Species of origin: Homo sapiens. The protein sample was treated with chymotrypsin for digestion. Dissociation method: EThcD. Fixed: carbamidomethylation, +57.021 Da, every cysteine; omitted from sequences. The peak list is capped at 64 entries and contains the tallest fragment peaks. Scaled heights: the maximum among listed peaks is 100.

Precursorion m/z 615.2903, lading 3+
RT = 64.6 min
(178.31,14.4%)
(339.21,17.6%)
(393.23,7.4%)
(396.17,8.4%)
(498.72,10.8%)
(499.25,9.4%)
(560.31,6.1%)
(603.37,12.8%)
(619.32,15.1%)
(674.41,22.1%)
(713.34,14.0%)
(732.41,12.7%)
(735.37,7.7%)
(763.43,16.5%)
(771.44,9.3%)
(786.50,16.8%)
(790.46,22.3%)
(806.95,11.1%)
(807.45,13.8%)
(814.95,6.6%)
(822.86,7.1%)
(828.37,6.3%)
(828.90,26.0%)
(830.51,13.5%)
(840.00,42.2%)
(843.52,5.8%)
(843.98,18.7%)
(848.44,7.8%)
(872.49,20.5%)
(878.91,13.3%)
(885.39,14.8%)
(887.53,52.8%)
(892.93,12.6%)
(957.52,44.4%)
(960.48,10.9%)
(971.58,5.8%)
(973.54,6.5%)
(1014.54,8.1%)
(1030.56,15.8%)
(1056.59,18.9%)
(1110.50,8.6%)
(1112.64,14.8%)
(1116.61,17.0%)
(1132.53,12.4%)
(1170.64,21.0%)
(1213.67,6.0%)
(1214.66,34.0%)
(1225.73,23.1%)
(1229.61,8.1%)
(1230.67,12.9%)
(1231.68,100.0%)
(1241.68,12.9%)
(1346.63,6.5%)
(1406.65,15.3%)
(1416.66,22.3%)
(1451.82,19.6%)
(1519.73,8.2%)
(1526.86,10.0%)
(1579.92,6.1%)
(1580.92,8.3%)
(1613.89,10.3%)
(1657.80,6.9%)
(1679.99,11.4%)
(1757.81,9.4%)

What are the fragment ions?
848.44 y7
735.37 z6
960.48 z8
1132.53 z10
1346.63 z12
878.91 z15(2+)
498.72 b9(2+)
339.21 c3
499.25 c4
713.34 c6
828.37 c7
885.39 c8
1110.50 c10
1406.65 c13
1519.73 c14
828.90 c15(2+)
1229.61 y11-18
1757.81 z15+1

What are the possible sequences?
ALHCDVDGQPAPQLHW [very strong]

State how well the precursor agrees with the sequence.
Against the calculated m/z of 615.2897, the error is +1.0 ppm.

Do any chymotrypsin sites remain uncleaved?
2 missed, following L2 and L14.

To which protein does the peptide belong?
Immunoglobulin superfamily containing leucine-rich repeat protein (ISLR, O14498), residues 254 to 269.